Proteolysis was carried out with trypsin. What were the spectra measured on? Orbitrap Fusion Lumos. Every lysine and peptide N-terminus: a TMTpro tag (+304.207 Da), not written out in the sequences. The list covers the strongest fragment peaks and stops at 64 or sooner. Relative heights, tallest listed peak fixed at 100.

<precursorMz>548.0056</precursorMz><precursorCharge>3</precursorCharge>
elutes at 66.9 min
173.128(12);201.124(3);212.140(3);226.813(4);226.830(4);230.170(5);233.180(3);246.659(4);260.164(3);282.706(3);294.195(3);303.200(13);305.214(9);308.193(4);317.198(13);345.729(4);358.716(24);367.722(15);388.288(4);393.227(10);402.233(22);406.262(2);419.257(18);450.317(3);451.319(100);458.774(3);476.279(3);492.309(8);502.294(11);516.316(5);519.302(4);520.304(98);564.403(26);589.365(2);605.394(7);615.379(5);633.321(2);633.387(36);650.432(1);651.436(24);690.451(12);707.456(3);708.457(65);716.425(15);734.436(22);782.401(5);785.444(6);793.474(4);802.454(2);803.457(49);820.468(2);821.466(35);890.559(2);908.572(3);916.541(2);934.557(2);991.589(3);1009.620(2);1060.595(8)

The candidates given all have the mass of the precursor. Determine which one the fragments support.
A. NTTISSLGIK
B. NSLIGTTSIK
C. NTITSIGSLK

Option C, NTITSIGSLK.

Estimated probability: 0.99
Fragment assignments: y1 (451.319) | y2 (564.403) | y2 2+ (282.706) | y3 (651.436) | y4 (708.457) | y6 (908.572) | y7 (1009.620) | b1 (419.257) | b2 (520.304) | b3 (633.387) | b4 (734.436) | b5 (821.466) | b6 (934.557) | y4-H2O (690.451) | y4-H2O 2+ (345.729) | y6-H2O (890.559) | b2-H2O (502.294) | b3-H2O (615.379) | b4-H2O (716.425) | b5-H2O (803.457) | b6-H2O (916.541) | b8-H2O (1060.595) | a2 (492.309) | a3 (605.394) | a5 (793.474) | SI-CO internal (173.128) | SI internal (201.124) | cleaved tag (305.214)